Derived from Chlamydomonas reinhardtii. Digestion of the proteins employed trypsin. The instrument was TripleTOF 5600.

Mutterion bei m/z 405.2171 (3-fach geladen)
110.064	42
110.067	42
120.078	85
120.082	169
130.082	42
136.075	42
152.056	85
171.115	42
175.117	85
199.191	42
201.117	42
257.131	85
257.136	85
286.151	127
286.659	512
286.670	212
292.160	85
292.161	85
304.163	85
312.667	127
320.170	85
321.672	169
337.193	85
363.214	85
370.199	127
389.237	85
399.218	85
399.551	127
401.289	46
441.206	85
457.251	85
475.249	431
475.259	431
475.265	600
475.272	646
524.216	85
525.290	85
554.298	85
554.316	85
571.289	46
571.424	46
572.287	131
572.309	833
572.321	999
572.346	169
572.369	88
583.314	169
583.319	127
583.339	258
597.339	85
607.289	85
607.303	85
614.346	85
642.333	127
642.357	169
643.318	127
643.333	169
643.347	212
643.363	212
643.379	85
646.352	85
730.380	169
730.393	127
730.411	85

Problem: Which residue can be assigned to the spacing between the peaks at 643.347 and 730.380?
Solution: The gap equals 87.033 and corresponds to serine (S), which has a residue mass of 87.032.

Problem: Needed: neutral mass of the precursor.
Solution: 1212.629 Da; that is (m/z − 1.00728) times 3.

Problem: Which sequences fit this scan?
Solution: KAHFSAPSNVR - 98%

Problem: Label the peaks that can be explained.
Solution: 175.117: y1; 475.265: y4; 572.321: y5; 286.659: y5++; 643.347: y6; 730.380: y7; 337.193: b3; 571.289: b5; 286.151: b5++; 642.333: b6; 321.672: b6++; 370.199: b7++; 457.251: y4-H2O; 554.298: y5-H2O; 320.170: b3-NH3; 312.667: b6-H2O++; 399.218: p-H2O+++; 399.551: p-NH3+++; 120.082: imm F

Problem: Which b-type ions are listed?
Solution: b3, b5, b6 and b7.

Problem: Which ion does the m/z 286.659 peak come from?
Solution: You are looking at y5++ at m/z 286.659, which corresponds to the last 5 residues (PSNVR), charge 2+.

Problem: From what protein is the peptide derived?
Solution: Uncharacterized protein (CHLRE_01g040000v5, A8HMG7), residues 16 to 26.